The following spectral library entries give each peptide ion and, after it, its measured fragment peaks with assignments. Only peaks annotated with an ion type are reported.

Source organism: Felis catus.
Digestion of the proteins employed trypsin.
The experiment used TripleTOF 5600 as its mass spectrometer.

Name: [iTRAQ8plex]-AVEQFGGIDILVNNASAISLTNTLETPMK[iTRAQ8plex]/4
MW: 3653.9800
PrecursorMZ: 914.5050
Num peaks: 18
300.128 7 int NNA
343.160 14 int GGID
376.244 11 b1
475.309 18 b2
604.372 9 b3
679.401 36 y3
732.423 29 b4
780.455 20 y4
879.484 16 b5
891.505 10 y5-H2O
909.500 14 y5
936.503 22 b6
993.540 9 b7
1022.583 8 y6
1106.586 11 y7-NH3
1221.649 100 b9
1334.722 26 b10
1447.812 9 b11
P(correct): 99%

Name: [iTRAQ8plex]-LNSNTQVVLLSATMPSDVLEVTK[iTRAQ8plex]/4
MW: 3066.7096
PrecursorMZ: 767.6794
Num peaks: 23
185.092 5 int PS
230.114 5 int TQ
305.213 11 cleaved tag
399.188 31 int PSDV
418.294 24 b1
451.315 46 y1
532.339 16 b2
552.363 62 y2
619.362 11 b3
641.312 12 int PSDVLE
651.430 22 y3
733.414 18 b4
780.478 20 y4
816.453 20 b5-H2O
834.466 17 b5
893.555 9 y5
944.512 30 b6-H2O
962.514 12 b6
1043.584 7 b7-H2O
1061.583 100 b7
1160.656 43 b8
1273.728 16 b9
1291.727 6 y9
P(correct): 99%

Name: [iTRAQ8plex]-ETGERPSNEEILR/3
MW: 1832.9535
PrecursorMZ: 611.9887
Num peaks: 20
158.094 8 y1-NH3
175.121 58 y1
271.182 6 y2-NH3
434.250 22 b1
439.233 9 b5²⁺
530.330 18 y4
574.306 8 b3-H2O
592.319 13 b3
641.350 8 y5-H2O
717.338 8 b10²⁺
721.359 9 b4
765.378 23 b11-NH3²⁺
843.422 11 y7-NH3
860.451 19 y7
940.487 7 y8-NH3
957.485 8 b6-NH3
957.504 17 y8
1304.602 13 b9
1400.690 12 y12
1833.939 100 prec
P(correct): 99%

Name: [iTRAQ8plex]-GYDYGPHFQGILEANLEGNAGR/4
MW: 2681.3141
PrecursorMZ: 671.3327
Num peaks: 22
110.073 26 Imm-H
136.077 40 Imm-Y
158.095 22 y1-NH3
175.119 18 y1
299.174 14 int QGI
305.211 22 cleaved tag
362.235 18 b1
474.243 100 y5
525.287 14 b2
547.761 32 b7²⁺
603.286 72 y6
640.314 44 b3
716.365 19 y7
803.403 20 b4
830.404 13 y8
860.421 35 b5
901.455 12 y9
1241.588 13 b8
1369.626 41 b9
1426.671 68 b10
1539.750 35 b11
1652.837 18 b12
P(correct): 99%

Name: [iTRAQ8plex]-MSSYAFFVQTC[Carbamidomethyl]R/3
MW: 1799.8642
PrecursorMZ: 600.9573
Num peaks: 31
133.044 7 Imm-C(cam)
136.076 87 Imm-Y
158.093 10 y1-NH3
175.119 27 y1
228.136 8 int VQ
262.086 9 int TC[Carbamidomethyl]
267.149 20 int FF-CO
295.144 13 int FF
318.124 18 y2-NH3
335.151 13 y2
408.258 9 a1
419.170 13 y3-NH3
436.248 46 b1
505.270 19 b2-H2O
523.284 18 b2
546.247 15 y4-H2O
547.229 21 y4-NH3
564.254 89 y4
582.312 9 a3
592.304 67 b3-H2O
610.311 42 b3
663.324 96 y5
755.366 25 b4-H2O
773.376 53 b4
810.394 54 y6
816.417 10 a5
844.414 100 b5
957.462 35 y7
963.490 10 a6
991.484 44 b6
1028.515 14 y8
P(correct): 99%

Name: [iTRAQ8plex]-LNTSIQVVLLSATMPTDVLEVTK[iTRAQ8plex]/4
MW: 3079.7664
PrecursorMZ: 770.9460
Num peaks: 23
260.123 21 int SAT
296.124 22 int PTD-H2O
314.135 51 int PTD
445.178 17 int MPTD
451.323 48 y1
532.336 19 b2
552.373 44 y2
633.388 25 b3
651.436 53 y3
655.326 23 int PTDVLE
702.421 36 b4-H2O
762.454 19 y4-H2O
780.491 57 y4
815.498 34 b5-H2O
833.506 41 b5
893.548 43 y5
961.546 87 y15²⁺
961.559 35 b6
1060.613 49 y17²⁺
1060.625 100 b7
1159.711 47 b8
1272.765 18 b9
1305.772 31 y9
P(correct): 99%